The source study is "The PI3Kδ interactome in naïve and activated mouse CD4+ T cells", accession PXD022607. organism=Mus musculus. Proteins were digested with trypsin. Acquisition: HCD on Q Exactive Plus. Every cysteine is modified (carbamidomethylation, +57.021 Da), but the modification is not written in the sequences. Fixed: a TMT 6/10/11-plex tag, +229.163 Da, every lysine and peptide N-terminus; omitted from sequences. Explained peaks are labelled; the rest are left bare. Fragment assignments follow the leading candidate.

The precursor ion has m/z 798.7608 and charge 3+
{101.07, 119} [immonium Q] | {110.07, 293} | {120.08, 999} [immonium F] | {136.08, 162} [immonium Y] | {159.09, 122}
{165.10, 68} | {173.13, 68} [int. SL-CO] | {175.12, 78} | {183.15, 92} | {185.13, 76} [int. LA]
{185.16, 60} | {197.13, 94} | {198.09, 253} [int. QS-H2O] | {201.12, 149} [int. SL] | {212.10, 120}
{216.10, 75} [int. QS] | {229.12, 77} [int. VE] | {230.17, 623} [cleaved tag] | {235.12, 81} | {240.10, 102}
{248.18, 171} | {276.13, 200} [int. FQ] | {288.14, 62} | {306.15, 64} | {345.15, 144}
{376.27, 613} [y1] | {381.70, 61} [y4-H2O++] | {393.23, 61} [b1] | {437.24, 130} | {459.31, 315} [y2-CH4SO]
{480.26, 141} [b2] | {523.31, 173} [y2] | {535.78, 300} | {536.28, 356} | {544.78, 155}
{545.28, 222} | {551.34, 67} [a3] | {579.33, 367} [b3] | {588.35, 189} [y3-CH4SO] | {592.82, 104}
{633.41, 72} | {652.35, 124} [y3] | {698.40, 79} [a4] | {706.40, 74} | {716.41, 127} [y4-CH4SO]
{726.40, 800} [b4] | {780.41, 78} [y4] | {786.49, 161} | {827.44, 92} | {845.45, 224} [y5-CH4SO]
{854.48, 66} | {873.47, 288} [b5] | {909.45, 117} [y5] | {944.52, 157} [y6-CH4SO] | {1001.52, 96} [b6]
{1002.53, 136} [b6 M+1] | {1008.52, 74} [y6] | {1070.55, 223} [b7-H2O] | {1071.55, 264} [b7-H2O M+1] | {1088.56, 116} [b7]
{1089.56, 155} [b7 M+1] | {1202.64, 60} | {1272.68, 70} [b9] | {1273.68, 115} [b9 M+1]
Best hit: YSVFFQSLAIVEQEM[Oxidation]K isolated at M+1
Confidence: probable, 90%
Could also be: none
Elemental formula: C105[13C]8H175N21[15N]2O31S
Backbone bonds with an ion: 14 of 15
Protein: 26S proteasome non-ATPase regulatory subunit 6 (Psmd6, Q99JI4)
Organism: Mus musculus